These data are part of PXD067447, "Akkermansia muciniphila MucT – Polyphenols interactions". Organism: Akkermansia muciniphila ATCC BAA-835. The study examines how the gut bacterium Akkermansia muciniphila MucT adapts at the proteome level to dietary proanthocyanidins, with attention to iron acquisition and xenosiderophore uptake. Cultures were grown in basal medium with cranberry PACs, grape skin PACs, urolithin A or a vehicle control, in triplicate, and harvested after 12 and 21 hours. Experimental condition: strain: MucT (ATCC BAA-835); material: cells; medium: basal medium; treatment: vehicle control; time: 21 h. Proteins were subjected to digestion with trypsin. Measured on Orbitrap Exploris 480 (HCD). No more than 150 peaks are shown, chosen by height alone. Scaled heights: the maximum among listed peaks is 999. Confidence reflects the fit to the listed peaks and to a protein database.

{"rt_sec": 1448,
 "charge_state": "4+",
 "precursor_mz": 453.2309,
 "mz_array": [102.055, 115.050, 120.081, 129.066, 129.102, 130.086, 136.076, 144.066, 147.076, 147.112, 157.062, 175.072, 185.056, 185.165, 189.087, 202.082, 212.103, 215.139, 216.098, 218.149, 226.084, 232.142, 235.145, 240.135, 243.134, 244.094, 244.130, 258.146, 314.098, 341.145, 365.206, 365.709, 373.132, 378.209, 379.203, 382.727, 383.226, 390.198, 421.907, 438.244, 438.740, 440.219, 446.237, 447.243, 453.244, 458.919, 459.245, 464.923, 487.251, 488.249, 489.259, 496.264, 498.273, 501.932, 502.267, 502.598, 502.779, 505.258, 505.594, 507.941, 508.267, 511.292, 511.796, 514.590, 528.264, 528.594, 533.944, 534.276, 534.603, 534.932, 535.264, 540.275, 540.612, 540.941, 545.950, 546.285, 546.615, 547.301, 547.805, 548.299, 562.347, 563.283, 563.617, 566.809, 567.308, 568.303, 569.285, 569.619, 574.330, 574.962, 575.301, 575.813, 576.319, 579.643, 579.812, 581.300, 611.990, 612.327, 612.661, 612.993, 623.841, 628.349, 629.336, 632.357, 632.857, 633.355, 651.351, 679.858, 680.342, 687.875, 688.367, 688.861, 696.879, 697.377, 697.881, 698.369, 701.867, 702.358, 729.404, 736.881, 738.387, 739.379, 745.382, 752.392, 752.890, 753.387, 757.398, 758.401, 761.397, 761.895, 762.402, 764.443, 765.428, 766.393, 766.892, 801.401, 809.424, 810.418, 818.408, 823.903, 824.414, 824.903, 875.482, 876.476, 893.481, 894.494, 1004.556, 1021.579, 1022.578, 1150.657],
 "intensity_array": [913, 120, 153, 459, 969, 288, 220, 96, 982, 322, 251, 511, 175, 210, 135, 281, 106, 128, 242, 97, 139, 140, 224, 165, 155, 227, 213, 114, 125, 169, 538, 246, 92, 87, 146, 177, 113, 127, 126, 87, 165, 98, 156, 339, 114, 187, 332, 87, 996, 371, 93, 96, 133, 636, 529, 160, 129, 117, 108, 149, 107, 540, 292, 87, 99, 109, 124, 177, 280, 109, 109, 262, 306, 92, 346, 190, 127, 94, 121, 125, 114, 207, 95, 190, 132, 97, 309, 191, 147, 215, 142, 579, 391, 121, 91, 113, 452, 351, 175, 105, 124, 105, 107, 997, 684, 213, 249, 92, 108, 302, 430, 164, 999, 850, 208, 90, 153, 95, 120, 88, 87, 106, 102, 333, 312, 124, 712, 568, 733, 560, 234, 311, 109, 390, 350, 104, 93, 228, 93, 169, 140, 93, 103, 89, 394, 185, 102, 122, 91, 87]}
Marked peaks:
696.879: y11++
632.357: y10++
147.076: a2+
129.102: y1-H2O+
102.055: imm(E)
697.377: y11++ 13C
761.397: y12++
632.857: y10++ 13C
575.813: y9++
761.895: y12++ 13C
511.292: y8++
175.072: b2+
688.367: y11-NH3++
893.481: y7+
576.319: y9++ 13C
545.950: y13+++
447.243: y7++
752.392: y12-H2O++
147.112: y1+
752.890: y12-H2O++ 13C
764.443: y6+
687.875: y11-H2O++
511.796: y8++ 13C
130.086: y1-NH3+
202.082: SN internal
157.062: b2-H2O+
651.351: y5+
216.098: NE-CO internal
762.402: y12++ 13C2
244.094: NE internal
136.076: imm(Y)
574.962: y14+++
633.355: y10++ 13C2
697.881: y11++ 13C2
546.285: y13+++ 13C
566.809: y9-H2O++
382.727: y6++
240.135: EK-H2O internal
438.740: y7-NH3++
243.134: EL internal
507.941: y12+++
575.301: y14+++ 13C
226.084: NE-H2O internal
567.308: y9-H2O++ 13C
502.779: y8-NH3++
215.139: EL-CO internal
546.615: y13+++ 13C2
421.907: y10+++
623.841: y10-NH3++
753.387: y12-H2O++ 13C2
1021.579: y8+
258.146: EK internal
383.226: y6++ 13C
875.482: y7-H2O+
1004.556: y8-NH3+
218.149: y2+
547.301: LNRY internal
818.408: y13++
809.424: y13-H2O++
1022.578: y8+ 13C
464.923: y11+++
438.244: y7-H2O++
Plausible peptides: {"SSNEELEKELNRYAK": 0.99}
Modifications: none; Monoisotopic mass: 1808.8905 Da; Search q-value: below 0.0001; Species: Akkermansia muciniphila; Residues whose order the peaks leave open: N11-Y13